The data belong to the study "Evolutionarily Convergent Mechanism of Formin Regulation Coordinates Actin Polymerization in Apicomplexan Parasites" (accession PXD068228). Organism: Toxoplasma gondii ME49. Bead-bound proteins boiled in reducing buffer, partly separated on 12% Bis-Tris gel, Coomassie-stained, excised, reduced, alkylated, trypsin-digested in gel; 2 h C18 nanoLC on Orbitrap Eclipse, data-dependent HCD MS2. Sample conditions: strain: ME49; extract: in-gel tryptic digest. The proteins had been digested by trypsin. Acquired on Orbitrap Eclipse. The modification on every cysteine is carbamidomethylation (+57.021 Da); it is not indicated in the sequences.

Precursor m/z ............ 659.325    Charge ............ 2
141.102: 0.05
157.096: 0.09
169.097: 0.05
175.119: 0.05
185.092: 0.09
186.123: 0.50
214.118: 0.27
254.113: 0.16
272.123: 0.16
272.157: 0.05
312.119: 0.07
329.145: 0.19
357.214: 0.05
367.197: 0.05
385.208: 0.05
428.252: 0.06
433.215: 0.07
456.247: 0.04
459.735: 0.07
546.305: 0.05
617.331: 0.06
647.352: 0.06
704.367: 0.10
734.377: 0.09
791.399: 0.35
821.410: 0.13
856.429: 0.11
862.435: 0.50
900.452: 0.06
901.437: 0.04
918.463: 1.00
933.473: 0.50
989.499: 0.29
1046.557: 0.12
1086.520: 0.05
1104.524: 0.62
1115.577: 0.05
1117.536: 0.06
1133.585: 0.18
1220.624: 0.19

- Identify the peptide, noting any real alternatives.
  NVDAPSSTISNGR (99%)

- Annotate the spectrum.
  m/z 175.119: y1
m/z 433.215: y4
m/z 647.352: y6
m/z 734.377: y7
m/z 821.410: y8
m/z 918.463: y9
m/z 459.735: y9++
m/z 989.499: y10
m/z 1104.524: y11
m/z 214.118: b2
m/z 329.145: b3
m/z 900.452: y9-H2O
m/z 901.437: y9-NH3
m/z 312.119: b3-NH3
m/z 186.123: a2
m/z 141.102: internal AP-CO
m/z 157.096: internal PS-CO
m/z 169.097: internal AP
m/z 185.092: internal PS
m/z 254.113: internal PSS-H2O
m/z 272.123: internal PSS

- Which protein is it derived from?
  Uncharacterized protein (TGME49_229640, S8F075), residues 78 to 90.